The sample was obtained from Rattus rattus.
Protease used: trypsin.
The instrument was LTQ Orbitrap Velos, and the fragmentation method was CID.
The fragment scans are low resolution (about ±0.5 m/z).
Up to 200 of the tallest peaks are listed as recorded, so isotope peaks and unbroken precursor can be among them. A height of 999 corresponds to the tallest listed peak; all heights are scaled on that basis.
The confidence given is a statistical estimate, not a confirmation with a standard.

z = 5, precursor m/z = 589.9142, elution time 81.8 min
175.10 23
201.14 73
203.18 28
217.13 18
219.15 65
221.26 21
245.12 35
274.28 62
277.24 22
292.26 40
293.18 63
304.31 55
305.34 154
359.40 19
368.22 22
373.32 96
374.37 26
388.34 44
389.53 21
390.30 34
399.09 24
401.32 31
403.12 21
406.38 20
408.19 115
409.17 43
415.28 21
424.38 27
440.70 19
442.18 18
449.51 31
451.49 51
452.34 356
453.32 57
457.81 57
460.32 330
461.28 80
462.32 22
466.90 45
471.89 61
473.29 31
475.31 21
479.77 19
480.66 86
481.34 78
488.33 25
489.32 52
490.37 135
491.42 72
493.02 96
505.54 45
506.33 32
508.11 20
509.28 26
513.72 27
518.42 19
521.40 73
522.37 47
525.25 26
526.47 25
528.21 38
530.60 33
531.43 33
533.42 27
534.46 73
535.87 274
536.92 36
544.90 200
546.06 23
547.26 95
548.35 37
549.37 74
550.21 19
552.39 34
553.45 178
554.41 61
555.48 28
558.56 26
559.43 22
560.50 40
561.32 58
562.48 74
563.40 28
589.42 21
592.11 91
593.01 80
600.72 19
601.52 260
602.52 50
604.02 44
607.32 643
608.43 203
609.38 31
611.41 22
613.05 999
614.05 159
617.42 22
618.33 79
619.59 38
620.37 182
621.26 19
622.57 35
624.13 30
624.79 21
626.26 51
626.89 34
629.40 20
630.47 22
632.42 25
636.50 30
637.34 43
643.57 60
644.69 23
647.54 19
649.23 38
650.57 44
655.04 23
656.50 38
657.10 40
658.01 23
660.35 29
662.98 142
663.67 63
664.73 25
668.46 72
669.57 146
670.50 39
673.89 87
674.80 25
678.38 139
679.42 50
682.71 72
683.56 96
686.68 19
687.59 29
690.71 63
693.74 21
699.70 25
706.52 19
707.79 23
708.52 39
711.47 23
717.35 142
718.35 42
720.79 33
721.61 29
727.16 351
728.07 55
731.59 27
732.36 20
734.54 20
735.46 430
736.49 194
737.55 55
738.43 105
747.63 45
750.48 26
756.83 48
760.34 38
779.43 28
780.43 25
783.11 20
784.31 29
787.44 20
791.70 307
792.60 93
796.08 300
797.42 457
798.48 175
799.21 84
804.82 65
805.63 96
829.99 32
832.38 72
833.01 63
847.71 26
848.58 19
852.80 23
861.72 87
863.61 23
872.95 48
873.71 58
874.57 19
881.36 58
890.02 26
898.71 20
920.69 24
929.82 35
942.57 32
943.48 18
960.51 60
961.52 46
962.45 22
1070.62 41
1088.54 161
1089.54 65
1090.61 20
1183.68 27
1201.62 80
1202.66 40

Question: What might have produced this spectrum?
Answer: {"[+304.2054]-FTDEYQLYEDIGK[+304.2054]GAFSVVR": "near certain"}

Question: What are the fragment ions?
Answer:
* 175.10 = y1
* 274.28 = y2
* 373.32 = y3
* 460.32 = y4
* 607.32 = y5
* 678.38 = y6
* 735.46 = y7
* 613.05 = y9++
* 669.57 = y10++
* 727.16 = y11++
* 791.70 = y12++
* 620.37 = y14+++
* 662.98 = y15+++
* 452.34 = b1
* 553.45 = b2
* 668.46 = b3
* 797.42 = b4
* 960.51 = b5
* 1088.54 = b6
* 544.90 = b6++
* 1201.62 = b7
* 601.52 = b7++
* 861.72 = b11++
* 796.08 = b10-H2O++
* 717.35 = y16+++ or y7-H2O
* 374.37 = y3 isotope
* 453.32 = b1 isotope
* 461.28 = y4 isotope
* 554.41 = b2 isotope
* 608.43 = y5 isotope
* 679.42 = y6 isotope
* 736.49 = y7 isotope
* 798.48 = b4 isotope
* 961.52 = b5 isotope
* 1089.54 = b6 isotope
* 1202.66 = b7 isotope

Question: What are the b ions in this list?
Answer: b1, b2, b3, b4, b5, b6, b7 and b11.